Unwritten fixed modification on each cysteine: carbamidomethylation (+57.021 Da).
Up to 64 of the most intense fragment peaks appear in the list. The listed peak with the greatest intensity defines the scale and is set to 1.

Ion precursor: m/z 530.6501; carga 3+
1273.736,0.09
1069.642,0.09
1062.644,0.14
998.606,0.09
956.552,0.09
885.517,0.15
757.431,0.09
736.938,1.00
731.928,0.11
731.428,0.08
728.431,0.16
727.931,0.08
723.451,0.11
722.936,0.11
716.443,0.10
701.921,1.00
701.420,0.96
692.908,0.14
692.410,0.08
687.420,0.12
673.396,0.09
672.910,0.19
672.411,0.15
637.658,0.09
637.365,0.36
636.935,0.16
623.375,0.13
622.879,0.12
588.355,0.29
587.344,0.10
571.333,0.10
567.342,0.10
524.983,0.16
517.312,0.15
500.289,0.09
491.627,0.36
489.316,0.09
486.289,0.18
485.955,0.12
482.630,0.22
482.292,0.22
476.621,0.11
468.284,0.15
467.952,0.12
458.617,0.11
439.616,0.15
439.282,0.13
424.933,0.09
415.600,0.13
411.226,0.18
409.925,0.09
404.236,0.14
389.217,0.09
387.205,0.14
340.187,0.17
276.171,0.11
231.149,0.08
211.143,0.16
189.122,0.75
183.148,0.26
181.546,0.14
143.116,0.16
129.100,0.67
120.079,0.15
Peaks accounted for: {"b12²⁺ 13C": 701.921, "b13²⁺": 736.938, "b12²⁺": 701.420, "y2": 189.122, "b5": 588.355, "internal APLE": 411.226, "internal PLE": 340.187, "precursor-NH3³⁺": 524.983, "b13-NH3²⁺": 728.431, "b4": 517.312, "immonium F": 120.079, "b9": 1062.644, "b3-NH3": 387.205, "b12-NH3²⁺": 692.908, "b3": 404.236, "b2": 276.171, "y13²⁺ 13C": 731.928, "b6": 716.443, "b5-NH3": 571.333, "internal FQL": 389.217, "a4": 489.316, "b4-NH3": 500.289, "b13-H2O²⁺": 727.931, "b12-H2O²⁺": 692.410, "y13²⁺": 731.428}
Putative peptide: KFQLAKFKAPLEAV, 99%
Mods: none; Formula: C77H124N18O18; Calculated mass: 1588.9341 Da; Precursor mass error: -3.5 ppm; Intensity explained: 51%; Cleavages seen: 9 of 13; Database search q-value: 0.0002; Protein's organism: Homo sapiens; Order not shown by the fragments: F7-A9, P10-E12

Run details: The biological source of the sample is Homo sapiens. Recorded for this sample: material: tear fluid; extract: endogenous peptides (10 kDa filtrate). No enzymatic digestion preceded the measurement of these peptides. Tandem mass spectra were obtained on Orbitrap Eclipse by means of HCD fragmentation.